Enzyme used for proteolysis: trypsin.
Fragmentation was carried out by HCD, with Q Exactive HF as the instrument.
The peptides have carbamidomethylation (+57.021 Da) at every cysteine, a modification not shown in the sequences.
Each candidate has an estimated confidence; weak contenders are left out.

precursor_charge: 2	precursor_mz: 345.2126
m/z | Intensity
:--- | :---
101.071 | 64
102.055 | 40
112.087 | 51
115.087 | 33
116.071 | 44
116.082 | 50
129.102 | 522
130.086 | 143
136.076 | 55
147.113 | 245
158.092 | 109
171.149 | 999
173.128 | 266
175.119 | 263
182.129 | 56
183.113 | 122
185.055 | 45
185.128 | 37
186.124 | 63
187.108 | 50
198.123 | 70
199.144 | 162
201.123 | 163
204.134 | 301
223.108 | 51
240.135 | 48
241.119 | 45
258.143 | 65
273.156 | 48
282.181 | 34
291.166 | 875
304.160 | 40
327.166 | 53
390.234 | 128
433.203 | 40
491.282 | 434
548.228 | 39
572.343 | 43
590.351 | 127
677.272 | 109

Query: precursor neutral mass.
688.411 Da, the result of (m/z minus 1.00728) times 2.

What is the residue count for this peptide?
The peptide has 7 residues.

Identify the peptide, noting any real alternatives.
VVTVSGK
Confidence in the match: very high, 99%
Lower-ranked matches: none

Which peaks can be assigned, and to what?
129.102,y1-18
130.086,y1-17
147.113,y1
171.149,a2
173.128,int. VT-28
183.113,int. VT-18
186.124,y2-18
187.108,y2-17
199.144,b2
201.123,int. VT
204.134,y2
273.156,y3-18
282.181,b3-18
291.166,y3
390.234,y4
491.282,y5
572.343,y6-18
590.351,y6

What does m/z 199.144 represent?
The peak at m/z 199.144 comes from b2, that is, the first 2 residues (VV), charge 1+.

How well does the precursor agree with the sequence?
Theoretical m/z = 345.2132, thus error = -1.9 ppm.

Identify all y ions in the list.
y1, y2, y3, y4, y5 and y6.

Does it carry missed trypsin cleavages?
Count: 0.